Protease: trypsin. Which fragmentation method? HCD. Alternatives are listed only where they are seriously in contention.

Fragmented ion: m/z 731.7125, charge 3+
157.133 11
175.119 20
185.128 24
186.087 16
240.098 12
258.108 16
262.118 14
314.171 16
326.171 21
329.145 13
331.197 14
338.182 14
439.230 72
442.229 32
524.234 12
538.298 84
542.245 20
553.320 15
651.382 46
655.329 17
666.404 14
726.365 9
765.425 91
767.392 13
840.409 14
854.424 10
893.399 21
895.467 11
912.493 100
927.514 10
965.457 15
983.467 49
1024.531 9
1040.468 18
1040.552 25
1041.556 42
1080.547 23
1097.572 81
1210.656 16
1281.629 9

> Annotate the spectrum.
175.12: y1 +R, 338.18: y2 +Y, 439.23: y3 +T, 538.30: y4 +V, 651.38: y5 +L, 765.43: y6 +N, 912.49: y7 +F, 1040.55: y8 +Q, 1097.57: y9 +G, 1210.66: y10 +L, 185.13: b2 +IA, 314.17: b3 +E, 442.23: b4 +Q, 767.39: b7 +PLD, 854.42: b8 +S, 983.47: b9 +E, 1281.63: b12 +LGQ, 895.47: y7-NH3, 1080.55: y9-NH3, 965.46: b9-H2O, 157.13: a2, 186.09: GQ internal, 240.10: EQ-H2O internal, 258.11: EQ internal, 262.12: FN internal, 326.17: PLD internal, 329.15: AEQ internal, 542.25: PLDSE internal, 655.33: PLDSEL internal

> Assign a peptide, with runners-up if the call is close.
IAEQPLDSELGQFNLVTYR
Certainty: firm
Other candidates: none found